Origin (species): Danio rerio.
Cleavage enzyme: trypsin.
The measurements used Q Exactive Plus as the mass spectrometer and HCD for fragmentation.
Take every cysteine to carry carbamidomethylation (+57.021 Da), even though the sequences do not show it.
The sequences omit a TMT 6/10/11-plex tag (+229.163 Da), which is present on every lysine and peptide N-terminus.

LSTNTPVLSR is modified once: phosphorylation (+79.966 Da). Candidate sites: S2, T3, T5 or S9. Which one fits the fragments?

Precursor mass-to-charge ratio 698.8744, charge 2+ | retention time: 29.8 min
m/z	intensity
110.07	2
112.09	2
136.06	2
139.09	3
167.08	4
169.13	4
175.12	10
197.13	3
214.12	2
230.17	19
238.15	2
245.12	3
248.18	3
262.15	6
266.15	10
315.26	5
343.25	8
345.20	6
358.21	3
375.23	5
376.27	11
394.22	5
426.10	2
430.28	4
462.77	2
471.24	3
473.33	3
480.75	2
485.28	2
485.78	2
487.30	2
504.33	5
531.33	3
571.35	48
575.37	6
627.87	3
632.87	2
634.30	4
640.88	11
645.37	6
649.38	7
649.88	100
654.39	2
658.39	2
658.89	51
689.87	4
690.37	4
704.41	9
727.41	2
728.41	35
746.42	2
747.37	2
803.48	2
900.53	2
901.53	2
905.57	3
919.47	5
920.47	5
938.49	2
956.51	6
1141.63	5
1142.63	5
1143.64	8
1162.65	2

T5 is the site: LSTNT(+79.97)PVLSR. The observation of b3 at 531.33 and b4 at 645.37 is consistent with T5 and inconsistent with T3. b2 at 430.28, b3 at 531.33 and b4 at 645.37: consistent with T5, not with S2. Evidence: y2 at 262.15, y3 at 375.23 and y5 at 571.35. Fits T5. Does not fit S9.

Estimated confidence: secure
What each peak is: [(649.88, "precursor-H3PO4++"), (571.35, "y5"), (728.41, "b5-H3PO4"), (230.17, "intact tag"), (175.12, "y1"), (343.25, "b1"), (645.37, "b4"), (956.51, "y9-H3PO4"), (262.15, "y2"), (315.26, "a1"), (375.23, "y3"), (690.37, "precursor-H2O++ iso1"), (169.13, "PV-CO internal"), (430.28, "b2"), (689.87, "precursor-H2O++"), (197.13, "PV internal"), (358.21, "y3-NH3"), (531.33, "b3"), (245.12, "y2-NH3"), (654.39, "y6-H3PO4"), (112.09, "Imm-R-NH3")]